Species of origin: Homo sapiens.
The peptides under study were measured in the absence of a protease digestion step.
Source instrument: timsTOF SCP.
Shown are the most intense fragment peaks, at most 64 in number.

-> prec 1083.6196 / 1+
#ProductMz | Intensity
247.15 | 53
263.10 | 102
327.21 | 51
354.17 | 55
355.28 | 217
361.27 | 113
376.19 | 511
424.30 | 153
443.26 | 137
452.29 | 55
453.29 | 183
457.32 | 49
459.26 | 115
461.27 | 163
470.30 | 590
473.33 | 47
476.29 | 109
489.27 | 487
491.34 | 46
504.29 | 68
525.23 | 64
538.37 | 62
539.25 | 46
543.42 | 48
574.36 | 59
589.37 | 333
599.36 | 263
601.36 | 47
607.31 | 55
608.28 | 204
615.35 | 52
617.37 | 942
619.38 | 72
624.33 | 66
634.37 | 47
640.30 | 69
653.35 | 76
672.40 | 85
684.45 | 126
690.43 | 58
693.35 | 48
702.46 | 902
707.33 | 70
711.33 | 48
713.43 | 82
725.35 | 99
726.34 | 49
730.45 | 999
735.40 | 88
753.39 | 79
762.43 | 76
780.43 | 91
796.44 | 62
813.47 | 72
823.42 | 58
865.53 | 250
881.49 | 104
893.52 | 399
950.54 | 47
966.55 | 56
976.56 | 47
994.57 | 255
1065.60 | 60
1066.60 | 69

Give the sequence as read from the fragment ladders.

Precursor m/z 1083.6196 at 1+ works out to 1082.612 Da neutral mass.

b series, read from the N-terminus, beginning at a proton (1.007):
b ion 355.28: +354.27 = a gap that this step does not resolve
b ion 470.30: +115.02 = D
b ion 617.37: +147.07 = F
b ion 730.45: +113.08 = L/I
b ion 893.52: +163.07 = Y
b ion 994.57: +101.05 = T
From the final b ion to the full peptide (MH+, water subtracted): 71.04 = A

Partial sequence: (354.27 Da)DFLYTA. Each L may be isoleucine.

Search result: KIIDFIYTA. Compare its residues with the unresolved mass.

354.27 = KII (calculated 354.263)
Peptide mass: 1082.601 Da (calculated).

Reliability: confident
Matched peaks: internal DF at 263.10; y3 at 354.17; b3 at 355.28; internal IDF at 376.19; b4-H2O at 452.29; b4 at 470.30; internal IIDF at 489.27; internal DFIY at 539.25; a5 at 589.37; b5-H2O at 599.36; b5 at 617.37; a6 at 702.46; y6-H2O at 711.33; b6-NH3 at 713.43; b6 at 730.45; a7 at 865.53; b7 at 893.52; b8-H2O at 976.56; b8 at 994.57; prec-H2O at 1065.60; prec-NH3 at 1066.60